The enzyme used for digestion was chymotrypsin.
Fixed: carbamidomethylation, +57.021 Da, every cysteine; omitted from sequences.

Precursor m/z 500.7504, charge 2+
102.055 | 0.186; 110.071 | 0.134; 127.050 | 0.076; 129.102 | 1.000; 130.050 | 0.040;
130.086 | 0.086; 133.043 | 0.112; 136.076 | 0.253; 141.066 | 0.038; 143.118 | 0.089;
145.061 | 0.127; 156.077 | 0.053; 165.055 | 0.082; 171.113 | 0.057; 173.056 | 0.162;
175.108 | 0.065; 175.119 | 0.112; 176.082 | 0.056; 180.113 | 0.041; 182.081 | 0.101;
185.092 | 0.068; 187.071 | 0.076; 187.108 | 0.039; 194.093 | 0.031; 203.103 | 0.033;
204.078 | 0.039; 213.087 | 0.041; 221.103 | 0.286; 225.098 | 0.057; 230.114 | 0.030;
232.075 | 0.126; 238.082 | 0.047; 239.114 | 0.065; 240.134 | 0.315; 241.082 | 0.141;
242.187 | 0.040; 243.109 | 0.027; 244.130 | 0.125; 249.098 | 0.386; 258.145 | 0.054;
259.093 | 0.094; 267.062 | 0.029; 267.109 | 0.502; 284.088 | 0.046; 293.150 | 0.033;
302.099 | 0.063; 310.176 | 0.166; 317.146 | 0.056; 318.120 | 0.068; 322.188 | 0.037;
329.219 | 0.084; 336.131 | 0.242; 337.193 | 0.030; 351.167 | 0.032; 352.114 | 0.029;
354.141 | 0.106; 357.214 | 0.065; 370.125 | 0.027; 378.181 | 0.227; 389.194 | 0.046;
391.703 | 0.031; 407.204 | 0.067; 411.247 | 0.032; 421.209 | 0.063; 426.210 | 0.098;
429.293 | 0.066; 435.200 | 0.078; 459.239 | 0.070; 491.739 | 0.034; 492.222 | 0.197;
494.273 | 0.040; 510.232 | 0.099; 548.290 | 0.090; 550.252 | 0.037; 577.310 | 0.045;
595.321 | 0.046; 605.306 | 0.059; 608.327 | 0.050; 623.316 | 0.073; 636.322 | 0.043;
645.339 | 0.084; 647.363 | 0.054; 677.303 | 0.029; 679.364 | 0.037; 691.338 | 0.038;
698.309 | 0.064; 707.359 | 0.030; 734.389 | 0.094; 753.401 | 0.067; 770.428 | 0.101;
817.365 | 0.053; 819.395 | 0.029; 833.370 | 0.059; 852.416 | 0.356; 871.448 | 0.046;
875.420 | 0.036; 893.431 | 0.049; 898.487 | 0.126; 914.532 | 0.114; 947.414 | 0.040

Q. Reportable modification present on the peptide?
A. None.

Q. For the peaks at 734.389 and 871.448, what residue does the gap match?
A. Gap: 137.059 | Match: histidine (H) | Residue mass: 137.059

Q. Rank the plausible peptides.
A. EHSVGIKCA
Confidence: probable, 90%

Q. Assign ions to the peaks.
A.
102.055,a1
110.071,Imm-H
133.043,Imm-C(cam)
232.075,y2-H2O
239.114,a2
244.130,internal SVG
249.098,b2-H2O
267.109,b2
336.131,b3-H2O
354.141,b3
357.214,internal SVGI
378.181,y3
435.200,b4-H2O
459.239,internal GIKC
491.739,parent-H2O 2+
492.222,b5-H2O
510.232,b5
548.290,y5
595.321,a6
605.306,b6-H2O
623.316,b6
734.389,y7
871.448,y8
893.431,b8-H2O

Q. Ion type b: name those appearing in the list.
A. b2, b3, b5 and b6.

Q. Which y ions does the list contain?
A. y3, y5, y7 and y8.